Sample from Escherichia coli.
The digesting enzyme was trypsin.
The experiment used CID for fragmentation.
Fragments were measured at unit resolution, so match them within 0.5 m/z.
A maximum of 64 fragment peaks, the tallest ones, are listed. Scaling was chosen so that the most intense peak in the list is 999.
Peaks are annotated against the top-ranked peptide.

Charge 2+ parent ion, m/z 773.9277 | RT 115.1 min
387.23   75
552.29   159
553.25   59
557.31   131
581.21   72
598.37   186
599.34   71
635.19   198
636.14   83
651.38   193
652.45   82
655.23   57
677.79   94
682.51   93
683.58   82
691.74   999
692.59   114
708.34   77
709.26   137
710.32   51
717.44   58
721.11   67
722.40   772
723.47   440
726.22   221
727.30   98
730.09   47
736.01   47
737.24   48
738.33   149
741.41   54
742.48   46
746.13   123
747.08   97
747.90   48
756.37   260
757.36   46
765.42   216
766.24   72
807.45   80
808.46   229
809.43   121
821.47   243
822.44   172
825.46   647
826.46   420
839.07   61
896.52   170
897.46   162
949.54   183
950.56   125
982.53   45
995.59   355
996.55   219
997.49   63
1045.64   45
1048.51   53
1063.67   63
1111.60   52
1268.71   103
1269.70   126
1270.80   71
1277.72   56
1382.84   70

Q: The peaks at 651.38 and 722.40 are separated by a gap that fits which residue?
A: The two peaks differ by 71.02; this matches alanine (A), residue mass 71.04.

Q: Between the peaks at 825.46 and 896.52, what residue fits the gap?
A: For a gap of 71.06, the match is alanine (A), with residue mass 71.04.

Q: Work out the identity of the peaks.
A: 552.29 -> y5; 651.38 -> y6 +V; 722.40 -> y7 +A; 821.47 -> y8 +V; 949.54 -> y10 +GA; 1277.72 -> y13 +TNL; 598.37 -> b6; 825.46 -> b9 +GAV; 896.52 -> b10 +A; 995.59 -> b11 +V; 1268.71 -> b14 +DTG; 581.21 -> b6-NH3; 708.34 -> b8-H2O; 807.45 -> b9-H2O; 808.46 -> b9-NH3; 553.25 -> y5+i; 599.34 -> b6+i; 652.45 -> y6+i; 723.47 -> y7+i; 809.43 -> b9-NH3+i; 826.46 -> b9+i; 950.56 -> y10+i; 996.55 -> b11+i

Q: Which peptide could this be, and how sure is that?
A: GVLTNLGAVAVDTGIF
Reliability: very high, 99%
Lower-ranked matches: none

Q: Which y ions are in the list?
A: y5, y6, y7, y8, y10 and y13.

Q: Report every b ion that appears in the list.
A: b6, b9, b10, b11 and b14.

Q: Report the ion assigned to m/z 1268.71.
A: m/z: 1268.71 | Ion: b14 | Description: the first 14 residues (GVLTNLGAVAVDTG), charge 1+